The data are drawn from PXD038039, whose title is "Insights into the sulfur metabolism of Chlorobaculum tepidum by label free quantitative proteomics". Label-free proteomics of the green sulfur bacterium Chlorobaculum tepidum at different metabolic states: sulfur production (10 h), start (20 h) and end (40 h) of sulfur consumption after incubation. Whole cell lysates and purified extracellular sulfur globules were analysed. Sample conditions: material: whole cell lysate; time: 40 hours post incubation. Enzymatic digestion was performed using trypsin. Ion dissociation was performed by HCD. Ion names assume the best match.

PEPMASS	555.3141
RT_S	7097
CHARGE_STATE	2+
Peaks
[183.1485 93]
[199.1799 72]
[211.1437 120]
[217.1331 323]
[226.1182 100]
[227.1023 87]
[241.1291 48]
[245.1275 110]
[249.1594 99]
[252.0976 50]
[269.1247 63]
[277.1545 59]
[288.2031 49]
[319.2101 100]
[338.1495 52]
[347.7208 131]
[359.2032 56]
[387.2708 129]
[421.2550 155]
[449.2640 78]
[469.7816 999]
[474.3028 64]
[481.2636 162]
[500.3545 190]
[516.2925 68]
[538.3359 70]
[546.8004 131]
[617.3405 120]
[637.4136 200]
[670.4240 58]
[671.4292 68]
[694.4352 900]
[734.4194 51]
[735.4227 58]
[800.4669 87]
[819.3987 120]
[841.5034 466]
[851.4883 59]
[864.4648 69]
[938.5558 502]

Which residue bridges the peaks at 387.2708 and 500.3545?
Measured gap 113.0837 versus residue mass 113.0841: a match to leucine or isoleucine (L/I).

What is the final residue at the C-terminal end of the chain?
Arginine, written R.

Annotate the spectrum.
y2	288.2031
y3	387.2708
y4	500.3545
y5	637.4136
y5 2+	319.2101
y6	694.4352
y6 2+	347.7208
y7	841.5034
y7 2+	421.2550
y8	938.5558
y8 2+	469.7816
b3	269.1247
b3-NH3	252.0976
a3	241.1291
prec-NH3 2+	546.8004
internal PF-CO	217.1331
internal PF	245.1275

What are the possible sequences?
GNPFGHLVLR (99%)

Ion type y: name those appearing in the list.
y2, y3, y4, y5, y6, y7 and y8.

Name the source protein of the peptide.
Phospho-2-dehydro-3-deoxyheptonate aldolase (aroF, Q8KDR4), residues 224 to 233.